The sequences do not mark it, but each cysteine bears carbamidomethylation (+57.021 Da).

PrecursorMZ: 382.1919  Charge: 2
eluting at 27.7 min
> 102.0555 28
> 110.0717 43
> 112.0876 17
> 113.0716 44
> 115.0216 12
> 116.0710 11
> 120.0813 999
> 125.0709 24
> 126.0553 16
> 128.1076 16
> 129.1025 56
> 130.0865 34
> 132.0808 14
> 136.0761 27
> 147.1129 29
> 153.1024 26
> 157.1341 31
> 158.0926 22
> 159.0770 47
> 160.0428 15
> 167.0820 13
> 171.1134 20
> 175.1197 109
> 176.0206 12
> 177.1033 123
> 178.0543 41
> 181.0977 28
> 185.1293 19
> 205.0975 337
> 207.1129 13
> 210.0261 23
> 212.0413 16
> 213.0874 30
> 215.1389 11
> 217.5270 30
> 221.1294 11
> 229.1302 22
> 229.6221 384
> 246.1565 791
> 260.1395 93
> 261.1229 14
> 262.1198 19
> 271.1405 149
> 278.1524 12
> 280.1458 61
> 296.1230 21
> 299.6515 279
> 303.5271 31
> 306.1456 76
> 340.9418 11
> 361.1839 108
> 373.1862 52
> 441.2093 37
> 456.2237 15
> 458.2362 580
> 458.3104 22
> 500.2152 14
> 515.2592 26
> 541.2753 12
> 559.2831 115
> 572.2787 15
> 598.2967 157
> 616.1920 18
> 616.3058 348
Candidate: FGTPDAR (confidence 0.99)
Modifications: none
Formula: C33H50N10O11
Calculated monoisotopic mass: 762.3661 Da
Precursor error: +4.2 ppm
Cleavages seen: 6 of 6
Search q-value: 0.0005
Observed mass: 762.369 Da
Residues whose order the peaks leave open: none
Peak labels:
imm. F 120.0813
y2 246.1565
y4 458.2362
y4^2 229.6221
y6 616.3058
b2 205.0975
y6-H2O^2 299.6515
y6-H2O 598.2967
y5-H2O^2 271.1405
a2 177.1033
y5 559.2831
y1 175.1197
y3 361.1839
b3 306.1456
y5^2 280.1458
prec-H2O^2 373.1862
GT internal 159.0770
y4-NH3 441.2093
PD internal 213.0874
y2-NH3 229.1302
y1-NH3 158.0926
imm. R-NH3 112.0876
b5-H2O 500.2152
a3 278.1524
y5-H2O 541.2753

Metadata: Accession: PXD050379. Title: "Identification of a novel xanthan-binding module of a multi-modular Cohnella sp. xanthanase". Organism: Cohnella sp. Cleaved with trypsin. Which instrument and fragmentation? Q Exactive HF and HCD.